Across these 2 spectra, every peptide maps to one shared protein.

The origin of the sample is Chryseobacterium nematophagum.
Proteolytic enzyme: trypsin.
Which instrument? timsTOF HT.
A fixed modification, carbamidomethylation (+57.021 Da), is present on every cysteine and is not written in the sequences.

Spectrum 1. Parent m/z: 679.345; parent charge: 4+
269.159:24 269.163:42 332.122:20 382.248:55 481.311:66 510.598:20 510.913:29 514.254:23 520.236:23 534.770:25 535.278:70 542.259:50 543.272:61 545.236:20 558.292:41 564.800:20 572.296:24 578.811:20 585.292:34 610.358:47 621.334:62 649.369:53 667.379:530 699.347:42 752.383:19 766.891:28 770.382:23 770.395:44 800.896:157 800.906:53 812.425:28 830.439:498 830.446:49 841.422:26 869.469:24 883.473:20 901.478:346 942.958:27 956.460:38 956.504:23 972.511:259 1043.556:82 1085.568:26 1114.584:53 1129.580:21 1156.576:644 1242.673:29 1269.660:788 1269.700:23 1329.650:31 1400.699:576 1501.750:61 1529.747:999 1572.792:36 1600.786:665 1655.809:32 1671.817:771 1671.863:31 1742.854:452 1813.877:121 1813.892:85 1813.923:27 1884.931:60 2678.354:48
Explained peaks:
- 269.159: y2 +HI
- 382.248: y3 +I
- 481.311: y4 +V
- 610.358: y5 +E
- 667.379: y6 +G
- 830.439: y7 +Y
- 901.478: y8 +A
- 972.511: y9 +A
- 1043.556: y10 +A
- 1114.584: y11 +A
- 572.296: b5
- 770.395: b7 +PT
- 869.469: b8 +V
- 956.504: b9 +S
- 543.272: b10++ +E
- 1156.576: b11 +A
- 1269.660: b12 +I
- 1400.699: b13 +M
- 1529.747: b14 +E
- 1600.786: b15 +A
- 800.896: b15++
- 1671.817: b16 +A
- 1742.854: b17 +A
- 1813.892: b18 +A
- 1884.931: b19 +A
- 942.958: b19++
- 649.369: y6-H2O
- 812.425: y7-H2O
- 883.473: y8-H2O
- 752.383: b7-H2O
- 1501.750: a14
- 1572.792: a15
- 514.254: int. PTVSE
- 585.292: int. PTVSEA
Call: SIHPHPTVSEAIMEAAAAAYGEVIHI
Conf.: 99%

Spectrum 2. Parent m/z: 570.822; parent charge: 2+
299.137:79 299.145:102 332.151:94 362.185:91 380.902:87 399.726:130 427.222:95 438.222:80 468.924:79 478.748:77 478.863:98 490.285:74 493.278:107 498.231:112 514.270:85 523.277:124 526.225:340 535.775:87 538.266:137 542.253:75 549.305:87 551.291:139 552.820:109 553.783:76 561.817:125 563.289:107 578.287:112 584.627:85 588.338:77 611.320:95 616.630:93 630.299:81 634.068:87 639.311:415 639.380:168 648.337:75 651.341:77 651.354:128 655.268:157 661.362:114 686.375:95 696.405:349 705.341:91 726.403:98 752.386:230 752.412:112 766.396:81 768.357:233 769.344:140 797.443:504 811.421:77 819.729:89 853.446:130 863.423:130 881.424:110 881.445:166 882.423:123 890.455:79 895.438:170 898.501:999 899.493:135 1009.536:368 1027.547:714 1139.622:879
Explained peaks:
- 639.380: y5
- 696.405: y6 +G
- 797.443: y7 +T
- 898.501: y8 +T
- 1027.547: y9 +E
- 514.270: y9++
- 639.311: b6
- 768.357: b7 +E
- 881.445: b8 +I
- 1009.536: y9-H2O
- 427.222: b4-H2O
- 863.423: b8-H2O
- 611.320: a6
- 853.446: a8
- 561.817: p-H2O++
- 493.278: int. HEII
Call: LETTGHEIIK
Conf.: 99%

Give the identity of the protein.
Dihydrolipoyl dehydrogenase (lpdA, A0A3M7TG06).

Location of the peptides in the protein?
LETTGHEIIK (427-436), SIHPHPTVSEAIMEAAAAAYGEVIHI (437-462).

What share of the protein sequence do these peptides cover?
Together they cover 36 out of 462 residues (8%).